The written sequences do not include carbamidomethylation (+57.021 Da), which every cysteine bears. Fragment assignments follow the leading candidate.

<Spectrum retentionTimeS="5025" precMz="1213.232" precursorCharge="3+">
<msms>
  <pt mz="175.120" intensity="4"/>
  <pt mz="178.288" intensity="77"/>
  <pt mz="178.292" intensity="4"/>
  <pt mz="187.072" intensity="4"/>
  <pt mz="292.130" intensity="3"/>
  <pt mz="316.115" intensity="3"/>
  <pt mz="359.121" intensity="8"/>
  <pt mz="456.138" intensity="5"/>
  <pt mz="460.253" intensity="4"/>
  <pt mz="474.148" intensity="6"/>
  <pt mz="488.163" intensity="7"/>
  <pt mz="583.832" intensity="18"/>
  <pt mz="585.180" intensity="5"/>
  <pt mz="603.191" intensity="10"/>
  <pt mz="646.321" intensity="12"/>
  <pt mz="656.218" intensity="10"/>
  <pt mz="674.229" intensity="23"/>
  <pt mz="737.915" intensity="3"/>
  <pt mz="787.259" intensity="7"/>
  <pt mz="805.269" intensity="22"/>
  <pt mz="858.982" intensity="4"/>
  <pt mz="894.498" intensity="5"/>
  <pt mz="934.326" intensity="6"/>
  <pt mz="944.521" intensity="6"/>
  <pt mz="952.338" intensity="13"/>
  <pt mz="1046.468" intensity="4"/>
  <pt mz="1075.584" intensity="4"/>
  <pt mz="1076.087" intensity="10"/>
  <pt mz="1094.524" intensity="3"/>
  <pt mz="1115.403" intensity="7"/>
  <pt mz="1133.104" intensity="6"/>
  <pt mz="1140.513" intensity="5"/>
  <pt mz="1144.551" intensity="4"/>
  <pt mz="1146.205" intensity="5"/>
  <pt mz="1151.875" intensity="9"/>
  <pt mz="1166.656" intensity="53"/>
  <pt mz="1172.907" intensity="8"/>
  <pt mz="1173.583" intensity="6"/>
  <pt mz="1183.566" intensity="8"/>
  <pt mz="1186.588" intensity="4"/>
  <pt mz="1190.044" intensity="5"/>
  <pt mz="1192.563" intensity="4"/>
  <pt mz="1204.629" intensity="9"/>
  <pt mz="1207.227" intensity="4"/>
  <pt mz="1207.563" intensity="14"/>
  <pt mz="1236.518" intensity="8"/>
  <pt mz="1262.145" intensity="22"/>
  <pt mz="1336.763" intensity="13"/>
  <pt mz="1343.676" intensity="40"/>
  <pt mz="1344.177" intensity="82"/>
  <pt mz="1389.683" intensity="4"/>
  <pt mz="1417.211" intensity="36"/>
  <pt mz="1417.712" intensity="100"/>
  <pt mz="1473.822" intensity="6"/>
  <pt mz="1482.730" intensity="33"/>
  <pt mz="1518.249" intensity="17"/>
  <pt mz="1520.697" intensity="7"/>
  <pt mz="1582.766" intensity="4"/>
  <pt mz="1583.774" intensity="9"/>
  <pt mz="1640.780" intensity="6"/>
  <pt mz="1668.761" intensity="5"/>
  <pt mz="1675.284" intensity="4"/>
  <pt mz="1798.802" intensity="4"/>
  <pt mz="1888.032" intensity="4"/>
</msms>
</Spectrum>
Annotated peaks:
mz,ion
175.120,y1 +R
460.253,y4 +GID
1166.656,y12
583.832,y12++
1336.763,y14 +GL
1473.822,y15 +H
1888.032,y19
944.521,y19++
1075.584,y21++ +YV
1133.104,y22++ +D
1204.629,y23++ +E(+14.02)
1262.145,y24++ +D
1343.676,y25++ +Y
1417.211,y26++ +F
1482.730,y27++ +M
1518.249,y28++ +A
1582.766,y29++ +E
187.072,b2 +DA
359.121,b4 +GD
474.148,b5 +D
603.191,b6 +E
674.229,b7 +A
805.269,b8 +M
952.338,b9 +F
1115.403,b10 +Y
1236.518,b22++
456.138,b5-H2O
585.180,b6-H2O
656.218,b7-H2O
787.259,b8-H2O
934.326,b9-H2O
1207.227,parent-H2O+++
1207.563,parent-NH3+++
316.115,int(DEA)
1076.087,y21++ isotope
1344.177,y25++ isotope
1417.712,y26++ isotope
Top hit: DAGDDEAMFYDE(+14.02)DYVTALEHGLPPTAGLGIGIDR, probable
Modifications: methylation on E12; Molecular formula: C159H237N39O57S; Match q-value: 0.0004; Measured neutral mass: 3636.674 Da

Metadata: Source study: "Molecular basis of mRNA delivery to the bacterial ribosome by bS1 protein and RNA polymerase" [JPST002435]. The specimen is from Escherichia coli. Enzyme used for proteolysis: trypsin. The instrument was Orbitrap Fusion Lumos, and the fragmentation method was HCD.